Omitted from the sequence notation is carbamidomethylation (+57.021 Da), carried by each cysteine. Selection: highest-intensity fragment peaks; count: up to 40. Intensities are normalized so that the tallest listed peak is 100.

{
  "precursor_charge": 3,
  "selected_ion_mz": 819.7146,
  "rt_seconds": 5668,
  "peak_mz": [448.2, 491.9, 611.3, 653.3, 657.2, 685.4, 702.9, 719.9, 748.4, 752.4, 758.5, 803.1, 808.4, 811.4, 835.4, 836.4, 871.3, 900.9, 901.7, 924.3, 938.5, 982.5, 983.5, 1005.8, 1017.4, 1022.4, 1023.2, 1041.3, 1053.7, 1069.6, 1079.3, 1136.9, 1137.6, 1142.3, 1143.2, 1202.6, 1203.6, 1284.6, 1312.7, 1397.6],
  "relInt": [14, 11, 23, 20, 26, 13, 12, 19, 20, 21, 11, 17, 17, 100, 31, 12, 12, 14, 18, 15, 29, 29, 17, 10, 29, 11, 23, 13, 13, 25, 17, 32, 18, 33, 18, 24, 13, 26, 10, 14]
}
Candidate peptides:
#1 NADISRPGLEMAGYFSHYASDR [99%]
Modified residues: none
Elemental formula: C106H157N31O35S
Mass error: +1.7 ppm
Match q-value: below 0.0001
Protein match: HPr kinase/phosphorylase (hprK, A6QF68)
Residues: 28-49
Protein's organism: Staphylococcus aureus
Precursor neutral mass: 2456.122 Da
Matched peaks:
ion	m/z
b8	811.4
b21 2+	1142.3
y20 2+	1136.9
y7	835.4
y8	982.5
b6 or b13 2+	657.2
y10	1202.6
y5	611.3
y6	748.4
y17 3+	653.3
y19 3+	719.9
b15-H2O 2+	803.1
y8 13C	983.5
y19 2+	1079.3
b17 2+ or b9	924.3
y16 2+	900.9
y4	448.2
y10 13C	1203.6
b10	1053.7
b19 2+	1041.3
y7 13C	836.4
y12 2+	702.9
y8 2+	491.9
y18 2+	1022.4
y13-H2O 2+ or y20 3+	758.5
b13	1312.7
b18 2+	1005.8

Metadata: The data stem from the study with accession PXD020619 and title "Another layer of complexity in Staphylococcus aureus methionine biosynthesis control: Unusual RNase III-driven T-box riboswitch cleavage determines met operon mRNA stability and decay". Organism: Staphylococcus aureus subsp. aureus str. Newman. The study examines how a T-box riboswitch and RNase III/RNase J-mediated RNA decay control the methionine biosynthesis operon metICFE-mdh in Staphylococcus aureus. For proteomics, bacteria grown in chemically defined medium without methionine were given methionine and sampled over time, both for label-free protein quantification and for protein half-life determination by a SILAC-style heavy/light arginine and lysine medium switch. The protease here was trypsin. Acquired with CID fragmentation. The fragment scans are low resolution (about ±0.5 m/z).